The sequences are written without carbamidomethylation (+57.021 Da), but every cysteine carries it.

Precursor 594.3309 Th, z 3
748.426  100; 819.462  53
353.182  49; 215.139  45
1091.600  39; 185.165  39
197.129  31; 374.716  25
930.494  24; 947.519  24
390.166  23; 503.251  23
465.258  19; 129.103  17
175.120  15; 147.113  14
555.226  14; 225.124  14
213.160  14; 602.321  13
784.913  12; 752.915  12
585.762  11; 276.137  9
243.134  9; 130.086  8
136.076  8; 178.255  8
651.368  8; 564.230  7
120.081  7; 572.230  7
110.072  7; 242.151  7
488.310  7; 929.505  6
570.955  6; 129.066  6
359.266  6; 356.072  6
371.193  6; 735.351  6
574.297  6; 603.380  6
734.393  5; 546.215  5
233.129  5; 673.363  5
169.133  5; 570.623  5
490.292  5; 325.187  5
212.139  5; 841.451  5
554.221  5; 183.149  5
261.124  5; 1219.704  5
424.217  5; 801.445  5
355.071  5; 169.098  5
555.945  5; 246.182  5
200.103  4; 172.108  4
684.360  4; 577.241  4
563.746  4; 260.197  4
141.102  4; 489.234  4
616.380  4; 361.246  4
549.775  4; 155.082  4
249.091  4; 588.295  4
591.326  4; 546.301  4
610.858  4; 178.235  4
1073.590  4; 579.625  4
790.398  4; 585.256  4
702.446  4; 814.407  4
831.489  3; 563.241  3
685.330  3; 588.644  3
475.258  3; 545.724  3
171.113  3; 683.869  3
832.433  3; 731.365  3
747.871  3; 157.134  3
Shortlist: {"VLTTM[Oxidation]KPYEVIETIK": "99%"}
Modified residues: oxidation on M5; Elemental formula: C81H137N17O25S; Mass error: +0.9 ppm; Share of listed intensity explained: 22%; Observed mass: 1779.971 Da; Residues the ladder does not order: P7-Y8
Assigned peaks:
147.113 y(1)+
260.197 y(2)+
361.246 y(3)+
490.292 y(4)+
603.380 y(5)+
702.446 y(6)+
831.489 y(7)+
1091.600 y(9)+
546.301 y(9)++
1219.704 y(10)+
683.869 y(11)++
734.393 y(12)++
784.913 y(13)++
841.451 y(14)++
213.160 b(2)+
129.103 y(1)-H2O+
130.086 y(1)-NH3+
1073.590 y(9)-H2O+
752.915 y(13)-CH4SO++
673.363 b(6)-NH3+
185.165 a(2)+
588.644 p-NH3+++
136.076 imm(Y)
Further peaks fit a co-eluting peptide: EIQAPYELVK, 2+, precursor 595.33. Ions: b(2)+ 243.134, y(2)+ 246.182, y(3)+ 359.266, b(3)+ 371.193, y(4)+ 488.310, y(5)+ 651.368, y(6)+ 748.426, y(7)+ 819.462, y(8)+ 947.519

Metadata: Species sampled: Moorella thermoacetica ATCC 39073. Experimental condition: strain: ATCC 39073. The protease here was trypsin. Spectra were recorded on Orbitrap Fusion Lumos using HCD fragmentation.